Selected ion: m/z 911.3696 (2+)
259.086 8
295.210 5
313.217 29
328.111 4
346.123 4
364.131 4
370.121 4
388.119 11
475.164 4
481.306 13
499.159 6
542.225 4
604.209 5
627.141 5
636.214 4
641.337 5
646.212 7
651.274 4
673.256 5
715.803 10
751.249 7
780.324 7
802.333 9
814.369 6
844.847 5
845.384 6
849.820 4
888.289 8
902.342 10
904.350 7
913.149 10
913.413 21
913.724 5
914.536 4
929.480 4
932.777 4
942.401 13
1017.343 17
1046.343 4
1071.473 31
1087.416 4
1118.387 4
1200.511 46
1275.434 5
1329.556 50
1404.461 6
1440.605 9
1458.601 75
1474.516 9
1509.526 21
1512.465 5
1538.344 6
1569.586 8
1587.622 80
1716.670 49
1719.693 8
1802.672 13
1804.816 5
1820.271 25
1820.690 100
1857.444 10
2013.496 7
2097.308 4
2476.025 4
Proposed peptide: KAIPAGCGDEEEEEEES (prob. 0.99)
PTMs: none; Mass error: -0.6 ppm; Explained intensity: 52%; Bond coverage: 9 of 16; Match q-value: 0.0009; Source protein: Complexin-2 (Cplx2, P84086); Position in protein: 99-115; Neutral mass: 1820.725 Da
Annotation:
b15: 1587.622
b14: 1458.601
b13: 1329.556
b16: 1716.670
b12: 1200.511
b11: 1071.473
b3: 313.217
y14: 1509.526
b5: 481.306
precursor-18^2: 902.342
b14-18: 1440.605
y6: 751.249
y5-18: 604.209
b3-18: 295.210
b7: 641.337
y4-18: 475.164
b16-18^2: 849.820
y3-18: 346.123
y3: 364.131

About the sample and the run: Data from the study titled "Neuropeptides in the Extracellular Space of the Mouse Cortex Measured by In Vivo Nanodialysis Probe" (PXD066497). Sample origin: Mus musculus. Neuropeptides in the extracellular space of mouse primary somatosensory cortex were sampled in vivo with a membrane-free silicon nanodialysis probe and analysed by LC-MS (DDA-PASEF discovery, PRM-PASEF targeted). Somatosensory cortex tissue extracts were analysed by DDA to build a spectral library and to compare peptides with local mRNA expression. No protease digestion was performed before the peptides were measured. What were the spectra measured on? timsTOF Pro.